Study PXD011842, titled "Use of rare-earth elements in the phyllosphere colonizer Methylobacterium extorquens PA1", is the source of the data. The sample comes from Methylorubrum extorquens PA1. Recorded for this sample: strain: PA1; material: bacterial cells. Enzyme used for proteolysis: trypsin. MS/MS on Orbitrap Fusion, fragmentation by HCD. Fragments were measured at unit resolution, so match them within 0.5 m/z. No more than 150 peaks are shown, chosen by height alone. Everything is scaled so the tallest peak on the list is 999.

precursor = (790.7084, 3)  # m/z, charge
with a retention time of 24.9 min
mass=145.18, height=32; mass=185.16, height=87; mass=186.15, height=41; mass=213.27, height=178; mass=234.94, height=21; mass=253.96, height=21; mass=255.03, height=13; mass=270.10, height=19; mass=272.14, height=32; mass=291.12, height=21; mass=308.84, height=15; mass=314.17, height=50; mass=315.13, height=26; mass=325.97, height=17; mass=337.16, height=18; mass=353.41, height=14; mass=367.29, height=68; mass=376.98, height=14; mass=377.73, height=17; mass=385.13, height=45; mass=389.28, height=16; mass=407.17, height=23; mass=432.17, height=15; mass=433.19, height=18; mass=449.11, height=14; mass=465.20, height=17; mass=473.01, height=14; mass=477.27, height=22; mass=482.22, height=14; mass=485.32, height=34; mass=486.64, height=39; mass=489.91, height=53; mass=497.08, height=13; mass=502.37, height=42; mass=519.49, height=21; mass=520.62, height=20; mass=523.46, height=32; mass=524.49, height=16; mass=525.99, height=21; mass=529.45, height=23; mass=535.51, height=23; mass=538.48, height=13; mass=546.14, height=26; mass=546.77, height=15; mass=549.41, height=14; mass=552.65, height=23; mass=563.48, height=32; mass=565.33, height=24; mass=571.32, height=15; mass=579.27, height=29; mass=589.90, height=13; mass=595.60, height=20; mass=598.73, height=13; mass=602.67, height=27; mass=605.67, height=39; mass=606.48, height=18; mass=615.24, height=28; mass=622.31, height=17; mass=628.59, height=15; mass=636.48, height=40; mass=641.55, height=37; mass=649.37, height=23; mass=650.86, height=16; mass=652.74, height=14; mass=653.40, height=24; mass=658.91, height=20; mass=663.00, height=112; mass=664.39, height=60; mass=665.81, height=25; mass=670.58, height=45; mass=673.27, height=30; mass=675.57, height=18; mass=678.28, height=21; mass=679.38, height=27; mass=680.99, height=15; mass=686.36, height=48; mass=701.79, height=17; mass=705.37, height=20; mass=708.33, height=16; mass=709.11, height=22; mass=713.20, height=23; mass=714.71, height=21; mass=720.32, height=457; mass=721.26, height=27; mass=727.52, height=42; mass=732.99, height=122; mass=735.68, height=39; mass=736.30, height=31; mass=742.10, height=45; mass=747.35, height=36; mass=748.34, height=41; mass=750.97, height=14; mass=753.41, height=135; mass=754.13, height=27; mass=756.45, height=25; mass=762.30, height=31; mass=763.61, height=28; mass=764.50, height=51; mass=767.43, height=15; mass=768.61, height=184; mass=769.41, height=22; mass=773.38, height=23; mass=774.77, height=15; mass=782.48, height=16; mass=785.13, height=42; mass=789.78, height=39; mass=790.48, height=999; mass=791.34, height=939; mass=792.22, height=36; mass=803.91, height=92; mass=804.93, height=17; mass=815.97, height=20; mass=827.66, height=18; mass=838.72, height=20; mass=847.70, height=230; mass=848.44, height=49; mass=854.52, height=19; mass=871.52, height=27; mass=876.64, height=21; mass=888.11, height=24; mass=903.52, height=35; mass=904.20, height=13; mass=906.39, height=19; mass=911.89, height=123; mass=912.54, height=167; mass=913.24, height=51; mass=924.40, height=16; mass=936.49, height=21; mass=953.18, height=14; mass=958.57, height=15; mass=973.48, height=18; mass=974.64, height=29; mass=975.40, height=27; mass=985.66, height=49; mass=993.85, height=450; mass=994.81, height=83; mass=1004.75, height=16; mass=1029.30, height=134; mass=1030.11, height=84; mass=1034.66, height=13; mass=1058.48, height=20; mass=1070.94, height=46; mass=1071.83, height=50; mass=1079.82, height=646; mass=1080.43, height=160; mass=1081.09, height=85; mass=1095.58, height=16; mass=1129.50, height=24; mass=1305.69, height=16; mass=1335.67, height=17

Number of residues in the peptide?
The peptide is 22 residues long.

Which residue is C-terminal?
It is arginine (R).

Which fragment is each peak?
mz,ion
753.41,y(6)+
664.39,y(12)++
768.61,y(14)++
803.91,y(15)++
847.70,y(16)++
911.89,y(17)++
993.85,y(18)++
663.00,y(18)+++
1029.30,y(19)++
1079.82,y(20)++
720.32,y(20)+++
213.27,b(2)+
764.50,b(7)+
367.29,b(4)-H2O+
185.16,a(2)+
732.99,y(13)++ or b(21)+++

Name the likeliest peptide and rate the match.
IVTAYESAAHGEGESDRNPNPR (0.99)

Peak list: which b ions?
b2 and b7.

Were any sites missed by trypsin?
1 left uncut: after R17.

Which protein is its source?
PhoH-like protein (ybeZ, A0A2N9AP38), residues 342 to 363 (not unique: other genes encoding it, 1).